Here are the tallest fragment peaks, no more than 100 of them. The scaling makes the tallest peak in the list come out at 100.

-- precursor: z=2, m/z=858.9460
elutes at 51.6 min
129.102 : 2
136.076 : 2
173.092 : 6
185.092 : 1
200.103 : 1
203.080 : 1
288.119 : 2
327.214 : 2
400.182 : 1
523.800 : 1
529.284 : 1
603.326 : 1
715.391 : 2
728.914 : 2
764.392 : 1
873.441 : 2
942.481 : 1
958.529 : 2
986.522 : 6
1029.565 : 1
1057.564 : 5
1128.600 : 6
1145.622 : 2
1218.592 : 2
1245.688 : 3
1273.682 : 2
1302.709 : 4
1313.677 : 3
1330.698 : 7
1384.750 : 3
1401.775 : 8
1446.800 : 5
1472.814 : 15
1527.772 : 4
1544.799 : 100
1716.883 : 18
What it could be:
#1 LGRFERMLAAQGVDPG (prob. 90%)
PTMs: none
Backbone bonds with an ion: 7 of 15
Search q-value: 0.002
From protein: Thymidine phosphorylase (TYMP, P19971)
Organism: Homo sapiens
Neutral mass: 1715.877 Da
What each peak is: y2 173.092 | int. AQ 200.103 | y3 288.119 | b3 327.214 | int. QGVD 400.182 | b9-NH3^2+ 529.284 | b5 603.326 | b13^2+ 715.391 | b14-NH3^2+ 764.392 | b7-NH3 873.441 | b8-NH3 986.522 | b9-NH3 1057.564 | b10-NH3 1128.600 | b10 1145.622 | a11 1245.688 | b11 1273.682 | a12 1302.709 | b12-NH3 1313.677 | b12 1330.698 | b14-NH3 1527.772 | b14 1544.799 | precursor 1716.883

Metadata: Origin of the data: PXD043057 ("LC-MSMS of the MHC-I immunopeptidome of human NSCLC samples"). This one is from Homo sapiens. Recorded for this sample: material: lung tumor tissue; clinical group: non-small cell lung carcinoma; extract: MHC class I immunoprecipitation (W6/32), eluted peptides. No protease was used to prepare these peptides. Note that the instrument was orbitrap.